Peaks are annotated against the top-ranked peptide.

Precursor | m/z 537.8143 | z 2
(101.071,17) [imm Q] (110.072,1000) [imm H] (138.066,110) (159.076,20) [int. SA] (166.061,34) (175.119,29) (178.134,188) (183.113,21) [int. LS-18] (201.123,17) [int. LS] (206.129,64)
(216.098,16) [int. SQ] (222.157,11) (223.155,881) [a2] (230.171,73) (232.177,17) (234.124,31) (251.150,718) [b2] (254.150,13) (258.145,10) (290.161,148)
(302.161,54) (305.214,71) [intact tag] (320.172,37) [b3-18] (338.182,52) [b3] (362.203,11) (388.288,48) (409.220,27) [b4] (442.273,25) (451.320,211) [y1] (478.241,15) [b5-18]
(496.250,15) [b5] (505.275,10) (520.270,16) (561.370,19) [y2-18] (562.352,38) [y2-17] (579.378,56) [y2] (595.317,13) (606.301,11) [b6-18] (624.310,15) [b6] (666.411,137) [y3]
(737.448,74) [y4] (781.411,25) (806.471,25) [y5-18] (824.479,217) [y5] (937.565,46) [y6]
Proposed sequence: HLSASQK(+304.21)
Conf.: 99%
Modified residues: a TMTpro tag on K7
Share of listed intensity explained: 80%
Bond coverage: 6 of 6
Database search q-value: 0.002
Species: Homo sapiens

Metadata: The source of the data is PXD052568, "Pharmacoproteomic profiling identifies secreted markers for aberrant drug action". Sample species: Homo sapiens. Experimental condition: strain: HepaRG. Cleaved with trypsin.